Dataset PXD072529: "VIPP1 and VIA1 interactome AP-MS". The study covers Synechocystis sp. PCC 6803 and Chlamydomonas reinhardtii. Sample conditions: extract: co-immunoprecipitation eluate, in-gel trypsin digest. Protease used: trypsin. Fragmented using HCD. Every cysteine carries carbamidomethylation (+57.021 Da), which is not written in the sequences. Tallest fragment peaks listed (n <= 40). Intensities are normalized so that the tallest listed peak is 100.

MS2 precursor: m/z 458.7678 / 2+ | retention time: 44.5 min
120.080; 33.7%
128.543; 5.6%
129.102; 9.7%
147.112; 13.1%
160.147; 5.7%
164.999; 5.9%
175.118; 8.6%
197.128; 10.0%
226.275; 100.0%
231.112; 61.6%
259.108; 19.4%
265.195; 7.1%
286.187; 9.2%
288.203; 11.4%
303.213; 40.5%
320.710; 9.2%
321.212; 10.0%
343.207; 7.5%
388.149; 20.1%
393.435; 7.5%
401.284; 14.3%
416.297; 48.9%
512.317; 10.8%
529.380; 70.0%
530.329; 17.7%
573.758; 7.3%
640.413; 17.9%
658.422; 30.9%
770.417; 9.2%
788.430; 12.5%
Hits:
1. (-18.01)-EFELIRK (75%)
Observed mass: 915.521 Da
Ion assignments: 147.112 = y(1); 303.213 = y(2); 416.297 = y(3); 529.380 = y(4); 265.195 = y(4)++; 658.422 = y(5); 259.108 = b(2); 388.149 = b(3); 770.417 = b(6); 129.102 = y(1)-H2O; 286.187 = y(2)-NH3; 640.413 = y(5)-H2O; 320.710 = y(5)-H2O++; 231.112 = a(2); 512.317 = internal ELIR; 120.080 = immonium F